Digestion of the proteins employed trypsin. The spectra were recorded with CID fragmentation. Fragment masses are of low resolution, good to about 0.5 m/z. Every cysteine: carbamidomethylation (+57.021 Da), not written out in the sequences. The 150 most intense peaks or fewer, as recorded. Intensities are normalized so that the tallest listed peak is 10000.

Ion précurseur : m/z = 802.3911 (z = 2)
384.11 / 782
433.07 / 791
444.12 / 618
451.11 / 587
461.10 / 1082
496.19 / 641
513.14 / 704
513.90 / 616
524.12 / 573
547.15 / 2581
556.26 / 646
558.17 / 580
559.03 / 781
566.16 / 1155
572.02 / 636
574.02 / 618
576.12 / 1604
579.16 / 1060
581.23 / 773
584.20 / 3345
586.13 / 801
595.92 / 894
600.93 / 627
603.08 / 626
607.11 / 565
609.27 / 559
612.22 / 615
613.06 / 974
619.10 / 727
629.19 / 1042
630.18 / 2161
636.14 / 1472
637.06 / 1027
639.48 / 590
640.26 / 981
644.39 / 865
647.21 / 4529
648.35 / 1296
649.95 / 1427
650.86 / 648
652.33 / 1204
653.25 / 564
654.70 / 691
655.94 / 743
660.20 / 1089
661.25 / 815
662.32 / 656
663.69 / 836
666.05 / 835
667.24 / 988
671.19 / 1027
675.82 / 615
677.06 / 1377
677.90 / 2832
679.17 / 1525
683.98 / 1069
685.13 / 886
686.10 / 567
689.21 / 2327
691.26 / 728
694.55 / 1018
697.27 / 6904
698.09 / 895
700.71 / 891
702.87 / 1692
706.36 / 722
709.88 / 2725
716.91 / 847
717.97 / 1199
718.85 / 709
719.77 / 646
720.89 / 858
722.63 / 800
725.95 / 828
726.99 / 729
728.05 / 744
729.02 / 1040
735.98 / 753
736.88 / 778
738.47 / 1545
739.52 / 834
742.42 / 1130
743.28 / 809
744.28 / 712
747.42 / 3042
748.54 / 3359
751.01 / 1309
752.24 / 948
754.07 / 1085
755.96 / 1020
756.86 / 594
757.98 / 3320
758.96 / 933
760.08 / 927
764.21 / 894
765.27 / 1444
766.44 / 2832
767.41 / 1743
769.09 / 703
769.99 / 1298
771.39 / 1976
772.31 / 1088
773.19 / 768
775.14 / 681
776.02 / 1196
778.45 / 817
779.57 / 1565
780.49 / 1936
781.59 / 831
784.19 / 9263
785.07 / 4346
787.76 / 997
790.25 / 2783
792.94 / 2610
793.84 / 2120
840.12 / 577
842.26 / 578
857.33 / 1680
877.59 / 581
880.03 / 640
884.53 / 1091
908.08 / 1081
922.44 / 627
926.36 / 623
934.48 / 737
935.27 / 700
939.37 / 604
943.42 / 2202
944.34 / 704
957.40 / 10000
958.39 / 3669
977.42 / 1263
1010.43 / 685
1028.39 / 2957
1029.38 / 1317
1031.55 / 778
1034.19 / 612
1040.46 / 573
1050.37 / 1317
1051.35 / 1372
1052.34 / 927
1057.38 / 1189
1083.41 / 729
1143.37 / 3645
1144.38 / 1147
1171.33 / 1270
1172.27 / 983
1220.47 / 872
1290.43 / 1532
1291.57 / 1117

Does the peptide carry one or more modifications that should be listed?
None to report.

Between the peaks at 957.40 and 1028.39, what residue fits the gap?
gap=70.99; residue=alanine (A); residue mass=71.04

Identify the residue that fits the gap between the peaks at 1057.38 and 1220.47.
gap=163.09; residue=tyrosine (Y); residue mass=163.06

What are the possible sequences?
- ANQFDAPISIYEVH 99%

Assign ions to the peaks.
- 384.11: y(3)
- 433.07: a(4)
- 444.12: b(4)-NH3
- 461.10: b(4)
- 547.15: y(4)
- 558.17: b(5)-H2O
- 559.03: b(5)-NH3
- 576.12: b(5)
- 619.10: a(6)
- 629.19: b(6)-H2O
- 630.18: b(6)-NH3
- 647.21: b(6)
- 648.35: b(6) M+1
- 660.20: y(5)
- 709.88: y(12)^2+
- 744.28: b(7)
- 747.42: y(6)
- 757.98: y(13)-H2O^2+
- 842.26: y(7)-H2O
- 857.33: b(8)
- 926.36: b(9)-H2O
- 939.37: y(8)-H2O
- 957.40: y(8)
- 958.39: y(8) M+1
- 1010.43: y(9)-H2O
- 1028.39: y(9)
- 1029.38: y(9) M+1
- 1040.46: b(10)-NH3
- 1057.38: b(10)
- 1143.37: y(10)
- 1144.38: y(10) M+1
- 1220.47: b(11)